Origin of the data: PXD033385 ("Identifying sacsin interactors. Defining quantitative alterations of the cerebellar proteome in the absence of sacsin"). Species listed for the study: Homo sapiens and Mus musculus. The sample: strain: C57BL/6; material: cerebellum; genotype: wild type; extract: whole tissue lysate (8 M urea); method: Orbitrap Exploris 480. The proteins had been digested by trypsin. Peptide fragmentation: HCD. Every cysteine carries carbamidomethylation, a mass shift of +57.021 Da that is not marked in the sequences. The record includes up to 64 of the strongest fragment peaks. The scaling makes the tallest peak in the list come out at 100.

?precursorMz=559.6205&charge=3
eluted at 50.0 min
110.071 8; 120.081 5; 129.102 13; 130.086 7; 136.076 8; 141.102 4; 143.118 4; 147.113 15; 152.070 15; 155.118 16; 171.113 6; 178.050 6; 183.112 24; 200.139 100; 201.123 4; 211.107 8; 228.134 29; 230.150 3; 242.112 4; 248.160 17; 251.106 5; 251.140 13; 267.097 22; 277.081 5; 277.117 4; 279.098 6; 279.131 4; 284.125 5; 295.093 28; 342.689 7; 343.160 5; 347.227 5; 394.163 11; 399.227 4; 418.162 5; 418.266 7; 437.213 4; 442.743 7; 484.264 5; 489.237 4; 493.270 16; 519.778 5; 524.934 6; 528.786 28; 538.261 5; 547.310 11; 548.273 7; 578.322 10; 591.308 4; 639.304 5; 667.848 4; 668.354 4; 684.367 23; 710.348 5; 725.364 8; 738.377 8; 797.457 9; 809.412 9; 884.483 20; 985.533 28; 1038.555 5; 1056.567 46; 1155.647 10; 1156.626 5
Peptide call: none found
Measured neutral mass: 1675.840 Da